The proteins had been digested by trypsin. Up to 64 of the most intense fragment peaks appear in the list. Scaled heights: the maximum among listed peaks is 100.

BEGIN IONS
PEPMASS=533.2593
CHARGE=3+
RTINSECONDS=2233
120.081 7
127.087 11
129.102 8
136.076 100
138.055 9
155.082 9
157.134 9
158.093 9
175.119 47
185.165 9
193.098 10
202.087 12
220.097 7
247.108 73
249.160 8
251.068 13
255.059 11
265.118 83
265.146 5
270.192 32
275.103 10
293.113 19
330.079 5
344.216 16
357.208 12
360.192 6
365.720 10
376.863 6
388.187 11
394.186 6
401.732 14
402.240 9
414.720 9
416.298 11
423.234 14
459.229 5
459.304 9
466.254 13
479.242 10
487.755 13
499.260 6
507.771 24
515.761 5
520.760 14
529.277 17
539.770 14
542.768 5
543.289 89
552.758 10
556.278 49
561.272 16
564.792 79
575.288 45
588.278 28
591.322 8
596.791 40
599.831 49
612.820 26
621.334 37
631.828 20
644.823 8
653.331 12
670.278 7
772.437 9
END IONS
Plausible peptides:
1. EYIAM[Oxidation]EDRDK[Carbamyl]LR	likely, 80%
Fragment annotation: 136.076 = imm Y, 158.093 = y1-NH3, 175.119 = y1, 265.118 = a2, 270.192 = y2-H2O, 275.103 = b2-H2O, 293.113 = b2, 357.208 = y5-NH3(2+), 365.720 = y5(2+), 388.187 = b3-H2O, 414.720 = y6-NH3(2+), 423.234 = y6(2+), 459.229 = b4-H2O, 459.304 = y3, 479.242 = y7-NH3(2+), 487.755 = y7(2+), 529.277 = y8-CH4SO(2+), 552.758 = y8-NH3(2+), 561.272 = y8(2+), 564.792 = y9-CH4SO(2+), 588.278 = y9-NH3(2+), 596.791 = y9(2+), 621.334 = y10-CH4SO(2+), 644.823 = y10-NH3(2+), 653.331 = y10(2+)